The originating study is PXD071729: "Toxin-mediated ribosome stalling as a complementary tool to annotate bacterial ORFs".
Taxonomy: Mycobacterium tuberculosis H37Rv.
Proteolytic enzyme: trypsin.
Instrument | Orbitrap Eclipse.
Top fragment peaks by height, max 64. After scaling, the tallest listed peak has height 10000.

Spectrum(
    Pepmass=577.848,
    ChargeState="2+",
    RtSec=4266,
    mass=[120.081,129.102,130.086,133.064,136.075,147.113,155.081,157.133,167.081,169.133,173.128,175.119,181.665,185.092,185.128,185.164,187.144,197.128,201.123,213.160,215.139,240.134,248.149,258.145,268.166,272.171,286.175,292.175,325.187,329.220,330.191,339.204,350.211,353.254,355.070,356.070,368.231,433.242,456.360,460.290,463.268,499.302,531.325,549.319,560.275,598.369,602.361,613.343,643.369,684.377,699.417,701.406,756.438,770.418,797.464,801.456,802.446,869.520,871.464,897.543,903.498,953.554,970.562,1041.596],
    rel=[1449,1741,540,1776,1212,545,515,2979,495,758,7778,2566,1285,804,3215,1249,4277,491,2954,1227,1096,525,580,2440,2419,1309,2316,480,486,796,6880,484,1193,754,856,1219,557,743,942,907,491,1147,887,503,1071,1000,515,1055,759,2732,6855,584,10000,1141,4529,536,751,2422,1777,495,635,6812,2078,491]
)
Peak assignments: 175.119 y1, 460.290 y4, 531.325 y5, 602.361 y6, 699.417 y7, 350.211 y7++, 756.438 y8, 869.520 y9, 970.562 y10, 1041.596 y11, 185.128 b2, 286.175 b3, 953.554 y10-NH3, 268.166 b3-H2O, 157.133 a2, 155.081 int. GP, 187.144 int. TL-CO, 197.128 int. TL-H2O, 215.139 int. TL, 240.134 int. PAA, 339.204 int. LGPA
ID: LATLGPAATLAR (prob. 0.99)
Mods: none
Formula: C51H91N15O15
Theoretical neutral mass: 1153.6819 Da
Share of listed intensity explained: 46%
Cleavages seen: 9 of 11
Protein's organism: Mycobacterium tuberculosis
Order not shown by the fragments: T9-A11
Probably co-isolated: TVGVLANNPLR, charge 2, m/z 577.34; its peaks: 201.123 b2, 258.145 b3, 499.302 y4, 613.343 y5, 684.377 y6, 797.464 y7